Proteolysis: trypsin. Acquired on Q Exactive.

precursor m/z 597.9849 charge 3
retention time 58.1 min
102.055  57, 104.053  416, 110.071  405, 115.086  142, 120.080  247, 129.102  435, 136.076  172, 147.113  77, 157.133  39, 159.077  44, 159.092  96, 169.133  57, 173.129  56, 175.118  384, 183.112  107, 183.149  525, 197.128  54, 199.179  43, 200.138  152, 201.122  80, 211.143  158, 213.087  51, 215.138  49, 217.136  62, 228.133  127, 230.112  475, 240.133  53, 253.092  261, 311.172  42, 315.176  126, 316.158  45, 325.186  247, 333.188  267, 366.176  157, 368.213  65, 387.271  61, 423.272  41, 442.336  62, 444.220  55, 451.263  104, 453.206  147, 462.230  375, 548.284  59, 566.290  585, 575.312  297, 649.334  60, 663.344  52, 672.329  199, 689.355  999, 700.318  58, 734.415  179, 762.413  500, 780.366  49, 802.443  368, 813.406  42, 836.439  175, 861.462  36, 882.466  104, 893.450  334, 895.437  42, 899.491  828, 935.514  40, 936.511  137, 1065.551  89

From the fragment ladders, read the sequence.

From precursor m/z 597.9849 and charge 3+, the neutral mass comes to 1790.933 Da.

With water plus a proton (19.018) as the starting point, the y ladder from the C-terminus reads:
y1 175.118: +156.100 = R
y3 333.188: +158.070 = tentatively A + S, or G + T, order unknown
y4 462.230: +129.042 = E
y5 575.312: +113.082 = L/I
y6 689.355: +114.043 = N
y7 802.443: +113.088 = L/I
y8 899.491: +97.048 = P
From the last y ion to the intact peptide (MH+): 892.45 = an unresolved gap

b ladder, read from the N-terminal end, beginning with a proton (1.007):
b2 201.122: +200.115 = tentatively L/I + S, or T + V, order unknown
b4 451.263: +250.141 = tentatively H + L/I, order unknown
b5 566.290: +115.027 = D
b6 663.344: +97.054 = P
b7 762.413: +99.069 = V
b8 893.450: +131.037 = M

Combined: [200.115][250.141]DPVMPLNLE[158.070]R. These steps give only the mass of each gap. Any L could be I.

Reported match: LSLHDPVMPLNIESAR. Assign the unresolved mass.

200.115 Da is LS, whose residues add up to 200.116.
250.141 Da is LH, whose residues add up to 250.143.
158.070 Da is SA, whose residues add up to 158.069.
Its calculated mass is 1790.935 Da, and the precursor gives 1790.933.

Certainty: 0.99
Assigned peaks:
  689.355 y6
  899.491 y8
  566.290 b5
  183.149 PL-CO internal
  762.413 b7
  104.053 imm M
  110.071 imm H
  175.118 y1
  462.230 y4
  802.443 y7
  893.450 b8
  575.312 y5
  333.188 y3
  253.092 HD internal
  325.186 PLN internal
  672.329 y6-NH3
  734.415 a7
  211.143 PL internal
  366.176 LHD internal
  200.138 LN-CO internal
  453.206 SLHD internal
  228.133 LN internal
  315.176 y3-H2O
  183.112 b2-H2O
  882.466 y8-NH3
  451.263 b4
  201.122 b2
  548.284 b5-H2O
  169.133 PV-CO internal
  102.055 imm E
  173.129 a2
  444.220 y4-H2O
  197.128 PV internal
  663.344 b6
  213.087 DP internal
  316.158 y3-NH3
  159.077 SA internal
  423.272 a4